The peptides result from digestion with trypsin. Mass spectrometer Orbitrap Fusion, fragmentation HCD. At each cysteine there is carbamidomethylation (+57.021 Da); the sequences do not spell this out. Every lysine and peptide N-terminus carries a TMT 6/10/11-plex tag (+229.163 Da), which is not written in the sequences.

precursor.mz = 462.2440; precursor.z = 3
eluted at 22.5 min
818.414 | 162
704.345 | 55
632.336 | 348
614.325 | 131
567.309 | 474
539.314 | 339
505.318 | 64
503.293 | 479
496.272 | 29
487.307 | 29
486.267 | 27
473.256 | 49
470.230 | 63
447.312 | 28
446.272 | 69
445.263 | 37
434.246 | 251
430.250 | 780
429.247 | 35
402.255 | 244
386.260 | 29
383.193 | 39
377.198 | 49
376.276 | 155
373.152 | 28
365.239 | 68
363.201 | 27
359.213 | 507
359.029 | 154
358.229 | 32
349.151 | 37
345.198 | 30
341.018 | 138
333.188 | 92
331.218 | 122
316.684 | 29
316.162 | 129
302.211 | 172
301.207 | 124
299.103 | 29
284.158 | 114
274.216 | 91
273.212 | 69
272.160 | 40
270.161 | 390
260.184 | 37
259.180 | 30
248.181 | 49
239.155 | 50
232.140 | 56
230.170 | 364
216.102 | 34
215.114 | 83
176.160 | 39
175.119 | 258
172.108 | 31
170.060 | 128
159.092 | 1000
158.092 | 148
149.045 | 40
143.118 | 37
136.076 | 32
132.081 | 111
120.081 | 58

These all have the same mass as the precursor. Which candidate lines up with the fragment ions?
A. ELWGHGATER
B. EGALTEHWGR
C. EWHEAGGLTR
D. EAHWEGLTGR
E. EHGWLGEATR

It is D, EAHWEGLTGR. b and y ions that find a matching peak: 2 for A, 3 for B, 5 for C, 13 for D and 3 for E.

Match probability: 99%
Annotated peaks:
- y1-NH3, 158.092
- immonium W, 159.092
- y1, 175.119
- y2-NH3, 215.114
- cleaved tag, 230.170
- y2, 232.140
- int. GLT, 272.160
- b3++, 284.158
- y3-NH3, 316.162
- a1, 331.218
- y3, 333.188
- b1, 359.213
- int. WEG, 373.152
- b4++, 377.198
- a2, 402.255
- y4-NH3, 429.247
- b2, 430.250
- y4, 446.272
- b6++, 470.230
- y5-NH3, 486.267
- y5, 503.293
- a3, 539.314
- b3, 567.309
- y6-H2O, 614.325
- y6, 632.336
- y7, 818.414